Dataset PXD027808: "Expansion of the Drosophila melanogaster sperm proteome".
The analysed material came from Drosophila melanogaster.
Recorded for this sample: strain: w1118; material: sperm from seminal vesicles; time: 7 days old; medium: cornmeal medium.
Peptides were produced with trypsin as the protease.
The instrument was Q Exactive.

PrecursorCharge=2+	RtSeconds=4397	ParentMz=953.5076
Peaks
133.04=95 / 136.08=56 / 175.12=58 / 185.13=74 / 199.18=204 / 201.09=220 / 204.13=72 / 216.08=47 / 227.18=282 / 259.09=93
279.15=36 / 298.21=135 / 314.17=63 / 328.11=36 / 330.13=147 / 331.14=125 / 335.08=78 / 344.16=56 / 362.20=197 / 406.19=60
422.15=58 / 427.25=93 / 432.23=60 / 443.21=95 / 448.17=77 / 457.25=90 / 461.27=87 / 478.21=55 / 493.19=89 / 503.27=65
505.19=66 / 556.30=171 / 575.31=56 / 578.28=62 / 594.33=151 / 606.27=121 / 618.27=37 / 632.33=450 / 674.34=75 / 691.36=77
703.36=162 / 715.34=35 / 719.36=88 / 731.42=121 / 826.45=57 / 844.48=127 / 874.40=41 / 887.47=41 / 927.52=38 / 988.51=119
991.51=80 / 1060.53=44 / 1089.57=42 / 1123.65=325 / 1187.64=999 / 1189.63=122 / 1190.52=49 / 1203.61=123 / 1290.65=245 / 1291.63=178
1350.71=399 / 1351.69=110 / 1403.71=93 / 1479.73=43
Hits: {"LLAEEYPVM(ox)LVGNVGTGK": 0.99}
Mods: oxidation on M9 | Molecular formula: C85H140N20O27S | Calculated monoisotopic mass: 1904.9918 Da | Precursor error: +4.7 ppm | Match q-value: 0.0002
Peak labels: 204.13 -> y2+ | 362.20 -> y4+ | 461.27 -> y5+ | 575.31 -> y6+ | 632.33 -> y7+ | 731.42 -> y8+ | 844.48 -> y9+ | 991.51 -> y10+ | 1187.64 -> y12+ | 594.33 -> y12++ | 1350.71 -> y13+ | 1479.73 -> y14+ | 227.18 -> b2+ | 298.21 -> b3+ | 427.25 -> b4+ | 556.30 -> b5+ | 719.36 -> b6+ | 927.52 -> y10-CH4SO+ | 1123.65 -> y12-CH4SO+ | 199.18 -> a2+ | 691.36 -> a6+ | 185.13 -> internal LA | 201.09 -> internal AE | 259.09 -> internal EE | 314.17 -> internal LAE | 330.13 -> internal AEE | 344.16 -> internal PVM(ox) | 422.15 -> internal EEY | 443.21 -> internal LAEE | 457.25 -> internal PVM(ox)L | 493.19 -> internal AEEY | 136.08 -> Imm-Y